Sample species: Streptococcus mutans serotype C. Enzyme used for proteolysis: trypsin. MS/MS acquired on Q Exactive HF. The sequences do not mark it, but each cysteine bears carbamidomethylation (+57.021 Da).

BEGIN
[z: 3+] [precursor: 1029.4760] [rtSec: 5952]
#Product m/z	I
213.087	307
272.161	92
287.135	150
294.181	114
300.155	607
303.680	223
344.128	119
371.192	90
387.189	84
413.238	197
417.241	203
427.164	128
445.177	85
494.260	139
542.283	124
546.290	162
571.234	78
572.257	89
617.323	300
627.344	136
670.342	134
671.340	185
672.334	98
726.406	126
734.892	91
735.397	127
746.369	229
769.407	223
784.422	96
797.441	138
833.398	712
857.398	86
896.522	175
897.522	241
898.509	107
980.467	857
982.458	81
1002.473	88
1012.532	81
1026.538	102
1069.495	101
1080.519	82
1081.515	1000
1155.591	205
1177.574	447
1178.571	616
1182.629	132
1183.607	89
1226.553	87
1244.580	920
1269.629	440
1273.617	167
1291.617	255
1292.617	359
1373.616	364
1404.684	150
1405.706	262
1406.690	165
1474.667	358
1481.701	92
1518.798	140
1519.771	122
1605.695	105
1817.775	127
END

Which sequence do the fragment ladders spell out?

The precursor at m/z 1029.4760 with charge 3+ has a neutral mass of 3085.406 Da.

The y series goes from the C-terminus, and its starting value is water plus a proton (19.018):
y? 417.241: +398.223 = a gap, left open
y? 546.290: +129.049 = E
y? 617.323: +71.033 = A
y? 746.369: +129.046 = E
y? 833.398: +87.029 = S
y? 980.467: +147.069 = F
y? 1081.515: +101.048 = T
y? 1244.580: +163.065 = Y
y? 1373.616: +129.036 = E
y? 1474.667: +101.051 = T
y? 1605.695: +131.028 = M
y? 1817.775: +212.080 = a gap, perhaps D + P
From: last y ion; to: whole peptide (MH+); difference: 1268.64 = a gap, left open

b series, reading in from the N-terminus, initial value a proton (1.007):
b? 300.155: +299.148 = a gap, perhaps L/I + W
b? 413.238: +113.083 = L/I
b? 542.283: +129.045 = E
b? 670.342: +128.059 = Q
b? 769.407: +99.065 = V
b? 1026.538: +257.131 = a gap, perhaps A + W, or E + K, or R + T
b? 1155.591: +129.053 = E
b? 1269.629: +114.038 = N
b? 1481.701: +212.072 = a gap, perhaps D + P

That gives (299.148 Da)LEQV(257.131 Da)EN(212.072 Da)MTEYTFSEAE(398.223 Da); these steps do not settle the rest. Any L could be I.

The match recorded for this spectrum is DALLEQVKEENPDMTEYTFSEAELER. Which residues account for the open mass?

DAL accounts for the 299.148 gap (calc. 299.148).
KE accounts for the 257.131 gap (calc. 257.138).
PD accounts for the 212.072 gap (calc. 212.080).
LER accounts for the 398.223 gap (calc. 398.228).
Its calculated mass is 3085.407 Da, and the precursor gives 3085.406.

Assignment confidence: secure, 99%
Peak identities: 417.241 = y3, 546.290 = y4, 617.323 = y5, 746.369 = y6, 833.398 = y7, 980.467 = y8, 1081.515 = y9, 1244.580 = y10, 1373.616 = y11, 1474.667 = y12, 1605.695 = y13, 1817.775 = y15, 300.155 = b3, 413.238 = b4, 542.283 = b5, 670.342 = b6, 769.407 = b7, 1026.538 = b9, 1155.591 = b10, 1269.629 = b11, 1481.701 = b13, 857.398 = b15++, 287.135 = y2-NH3, 1226.553 = y10-H2O, 272.161 = a3, 213.087 = PD internal, 344.128 = PDM internal, 371.192 = LEQ internal, 387.189 = KEE internal, 445.177 = PDMT internal